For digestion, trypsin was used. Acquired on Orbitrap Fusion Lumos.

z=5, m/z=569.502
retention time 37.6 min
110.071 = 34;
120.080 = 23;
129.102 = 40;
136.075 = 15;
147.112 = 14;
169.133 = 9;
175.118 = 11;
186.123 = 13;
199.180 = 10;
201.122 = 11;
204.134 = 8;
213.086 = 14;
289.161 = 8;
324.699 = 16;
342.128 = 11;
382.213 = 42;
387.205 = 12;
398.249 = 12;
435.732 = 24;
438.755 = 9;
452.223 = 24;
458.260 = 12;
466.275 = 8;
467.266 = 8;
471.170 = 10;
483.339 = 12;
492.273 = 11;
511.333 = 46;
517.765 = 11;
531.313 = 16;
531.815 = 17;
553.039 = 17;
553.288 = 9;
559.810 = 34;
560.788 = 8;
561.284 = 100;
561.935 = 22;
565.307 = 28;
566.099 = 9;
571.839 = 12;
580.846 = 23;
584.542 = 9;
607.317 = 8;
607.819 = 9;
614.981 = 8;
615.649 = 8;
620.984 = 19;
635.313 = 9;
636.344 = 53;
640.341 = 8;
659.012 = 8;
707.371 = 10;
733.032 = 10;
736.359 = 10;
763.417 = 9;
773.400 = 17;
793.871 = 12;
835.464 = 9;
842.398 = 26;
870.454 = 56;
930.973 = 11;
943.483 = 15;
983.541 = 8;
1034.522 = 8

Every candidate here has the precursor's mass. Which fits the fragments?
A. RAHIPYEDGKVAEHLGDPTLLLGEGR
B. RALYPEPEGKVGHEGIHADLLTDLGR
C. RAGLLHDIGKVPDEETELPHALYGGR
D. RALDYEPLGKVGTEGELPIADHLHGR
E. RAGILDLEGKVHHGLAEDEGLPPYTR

C, i.e. RAGLLHDIGKVPDEETELPHALYGGR. Matching b and y ions: 1 for A, 1 for B, 28 for C, 2 for D and 4 for E.

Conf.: 99%
Matched peaks: 870.454 = y8; 636.344 = y6; 511.333 = b5; 382.213 = b7 2+; 110.071 = immonium H; 565.307 = y5; 842.398 = y15 2+; 452.223 = y4; 435.732 = y8 2+; 580.846 = b11 2+; 561.935 = y15 3+; 620.984 = b17 3+; 773.400 = y7; 531.815 = b10 2+ M+1; 531.313 = b10 2+; 324.699 = b6 2+; 136.075 = immonium Y; 213.086 = PD internal; 186.123 = GK internal; 387.205 = y7 2+; 483.339 = a5; 571.839 = b11-H2O 2+; 793.871 = y14 2+; 458.260 = b13 3+; 398.249 = b4; 175.118 = y1; 492.273 = y9 2+; 930.973 = b17 2+; 342.128 = PDE internal; 471.170 = PDEE internal; 736.359 = y13 2+; 438.755 = b8 2+; 566.099 = prec-NH3 5+; 607.819 = y11 2+ M+1; 763.417 = b7; 467.266 = b9 2+; 289.161 = y3; 607.317 = y11 2+; 983.541 = y9